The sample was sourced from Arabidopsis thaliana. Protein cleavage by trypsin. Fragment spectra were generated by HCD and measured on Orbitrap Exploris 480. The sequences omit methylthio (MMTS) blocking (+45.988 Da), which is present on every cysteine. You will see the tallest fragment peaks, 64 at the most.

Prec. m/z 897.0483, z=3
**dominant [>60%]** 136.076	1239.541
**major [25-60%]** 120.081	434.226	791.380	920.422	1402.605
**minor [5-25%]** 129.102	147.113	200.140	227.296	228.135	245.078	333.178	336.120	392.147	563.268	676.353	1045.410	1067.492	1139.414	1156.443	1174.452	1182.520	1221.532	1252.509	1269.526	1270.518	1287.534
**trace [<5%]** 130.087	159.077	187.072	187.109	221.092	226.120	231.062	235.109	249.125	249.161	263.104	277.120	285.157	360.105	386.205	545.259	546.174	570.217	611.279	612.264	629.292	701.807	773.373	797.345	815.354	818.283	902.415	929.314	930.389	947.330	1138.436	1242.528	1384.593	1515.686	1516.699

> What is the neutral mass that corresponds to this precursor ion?
Taking the proton mass 1.00728 off the m/z and then multiplying by 3 gives 2688.123 Da.

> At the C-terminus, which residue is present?
K, that is, lysine.

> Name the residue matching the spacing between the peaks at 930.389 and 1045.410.
That is a gap of 115.021, so it matches aspartate (D) (residue mass 115.027).

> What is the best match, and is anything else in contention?
NLGTGGEGEDDELYGDFEDLETGEK
Est. probability: 0.99

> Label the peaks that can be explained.
immonium F	120.081
y1-H2O+	129.102
y1-NH3+	130.087
immonium Y	136.076
y1+	147.113
internal-GT	159.077
internal-GE	187.072
a2+	200.140
internal-YG	221.092
b2+	228.135
internal-DD	231.062
internal-DF-CO	235.109
internal-ED	245.078
internal-FE-CO	249.125
internal-DF	263.104
internal-FE	277.120
b3+	285.157
y3+	333.178
internal-YGD	336.120
internal-EDD	360.105
b4+	386.205
internal-DFE	392.147
y4+	434.226
y5-H2O+	545.259
y5+	563.268
b7-H2O+	611.279
b7-NH3+	612.264
b7+	629.292
y6+	676.353
y12++	701.807
y7-H2O+	773.373
y7+	791.380
b9-H2O+	797.345
b9+	815.354
y8-H2O+	902.415
y8+	920.422
b10+	930.389
b11+	1045.410
y9+	1067.492
b12-H2O+	1156.443
b12+	1174.452
y10+	1182.520
y11-H2O+	1221.532
y11+	1239.541
b13-H2O+	1269.526
b13-NH3+	1270.518
b13+	1287.534
y12-H2O+	1384.593
y12+	1402.605
y13+	1515.686
y13+ isotope	1516.699

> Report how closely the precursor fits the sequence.
The error is +1.2 ppm relative to the theoretical m/z of 897.0472.